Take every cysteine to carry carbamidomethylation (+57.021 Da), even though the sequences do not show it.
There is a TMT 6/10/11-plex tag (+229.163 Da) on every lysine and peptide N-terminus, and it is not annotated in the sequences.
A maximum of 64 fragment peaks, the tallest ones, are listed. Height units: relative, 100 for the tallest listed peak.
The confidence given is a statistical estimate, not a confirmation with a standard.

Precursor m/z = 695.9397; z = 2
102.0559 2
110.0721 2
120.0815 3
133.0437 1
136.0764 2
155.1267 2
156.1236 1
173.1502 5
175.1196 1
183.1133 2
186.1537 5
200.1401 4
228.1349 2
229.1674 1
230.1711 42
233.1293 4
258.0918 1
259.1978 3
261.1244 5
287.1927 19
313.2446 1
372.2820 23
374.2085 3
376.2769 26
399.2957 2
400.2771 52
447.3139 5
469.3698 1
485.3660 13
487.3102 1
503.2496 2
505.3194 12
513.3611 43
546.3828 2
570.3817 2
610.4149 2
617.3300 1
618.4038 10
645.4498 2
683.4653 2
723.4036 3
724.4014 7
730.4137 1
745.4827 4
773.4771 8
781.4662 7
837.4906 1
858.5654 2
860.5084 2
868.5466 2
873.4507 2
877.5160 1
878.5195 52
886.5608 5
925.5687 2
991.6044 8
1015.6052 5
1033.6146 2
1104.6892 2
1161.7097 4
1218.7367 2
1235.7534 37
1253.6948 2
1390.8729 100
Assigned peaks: 376.2769 y1; 505.3194 y2; 618.4038 y3; 781.4662 y4; 878.5195 y5; 991.6044 y6; 1104.6892 y7; 287.1927 b1; 400.2771 b2; 513.3611 b3; 610.4149 b4; 773.4771 b5; 886.5608 b6; 1015.6052 b7; 487.3102 y2-H2O; 860.5084 y5-H2O; 868.5466 b6-H2O; 259.1978 a1; 372.2820 a2; 485.3660 a3; 745.4827 a5; 858.5654 a6; 1390.8729 parent; 233.1293 internal PY-CO; 261.1244 internal PY; 374.2085 internal LPY; 503.2496 internal PYLE; 102.0559 immonium E; 136.0764 immonium Y; 230.1711 tag ion
Peptide candidates:
* GLLPYLEK	0.99
Elemental formula: C61[13C]8H113N11[15N]2O16; Precursor error: +0.8 ppm; Bond coverage: 7 of 7; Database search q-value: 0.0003; Species: Cupriavidus necator; Measured neutral mass: 1389.865 Da; Peptide ends: one end was not made by the enzyme; Order not fixed by the main ion series: none

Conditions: Source species: Cupriavidus necator H16. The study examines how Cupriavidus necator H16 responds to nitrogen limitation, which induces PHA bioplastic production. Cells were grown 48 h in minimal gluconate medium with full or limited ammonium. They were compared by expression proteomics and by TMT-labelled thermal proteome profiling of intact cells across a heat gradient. Experimental condition: strain: H16; material: cells. Peptides were produced with trypsin as the protease. MS used: Q Exactive. Peaks come from MaxQuant's processed lists, in which most multiply charged fragments are given as 1+.